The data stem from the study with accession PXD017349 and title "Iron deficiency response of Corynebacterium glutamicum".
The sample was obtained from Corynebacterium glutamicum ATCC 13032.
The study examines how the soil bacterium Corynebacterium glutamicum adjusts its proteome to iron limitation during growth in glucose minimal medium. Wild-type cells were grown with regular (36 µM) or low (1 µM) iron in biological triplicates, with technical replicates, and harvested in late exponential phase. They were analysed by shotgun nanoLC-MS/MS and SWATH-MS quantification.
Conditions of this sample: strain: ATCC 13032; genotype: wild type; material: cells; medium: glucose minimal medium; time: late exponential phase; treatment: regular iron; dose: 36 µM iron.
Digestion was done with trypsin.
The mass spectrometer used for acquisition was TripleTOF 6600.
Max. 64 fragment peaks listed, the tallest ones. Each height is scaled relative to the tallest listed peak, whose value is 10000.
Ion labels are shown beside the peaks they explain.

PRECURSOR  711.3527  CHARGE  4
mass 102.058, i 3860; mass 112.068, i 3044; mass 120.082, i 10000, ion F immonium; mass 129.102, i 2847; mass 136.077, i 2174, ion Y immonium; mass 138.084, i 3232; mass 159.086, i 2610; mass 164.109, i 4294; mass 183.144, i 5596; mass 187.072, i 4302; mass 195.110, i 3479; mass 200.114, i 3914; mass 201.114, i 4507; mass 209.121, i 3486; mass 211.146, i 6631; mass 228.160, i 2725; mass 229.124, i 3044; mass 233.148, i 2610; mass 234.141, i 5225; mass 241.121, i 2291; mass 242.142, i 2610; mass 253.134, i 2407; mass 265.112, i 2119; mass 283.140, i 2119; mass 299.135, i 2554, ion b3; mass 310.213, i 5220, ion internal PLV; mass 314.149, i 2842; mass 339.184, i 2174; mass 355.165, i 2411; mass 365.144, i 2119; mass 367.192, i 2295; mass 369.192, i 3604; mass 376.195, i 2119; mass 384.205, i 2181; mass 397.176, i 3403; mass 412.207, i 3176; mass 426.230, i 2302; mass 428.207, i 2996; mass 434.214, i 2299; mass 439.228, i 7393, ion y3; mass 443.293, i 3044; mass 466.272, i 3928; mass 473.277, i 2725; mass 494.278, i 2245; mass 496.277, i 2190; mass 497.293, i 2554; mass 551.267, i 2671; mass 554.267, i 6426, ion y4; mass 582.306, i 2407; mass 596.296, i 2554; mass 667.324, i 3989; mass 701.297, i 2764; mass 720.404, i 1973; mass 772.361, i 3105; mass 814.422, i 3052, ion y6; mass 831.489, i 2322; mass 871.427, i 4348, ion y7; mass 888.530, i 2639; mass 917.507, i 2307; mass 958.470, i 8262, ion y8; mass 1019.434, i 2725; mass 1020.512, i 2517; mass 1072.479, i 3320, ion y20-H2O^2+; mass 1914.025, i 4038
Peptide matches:
  NSPLVIGVGEGENFLGSDVSGFIDYTR, tentative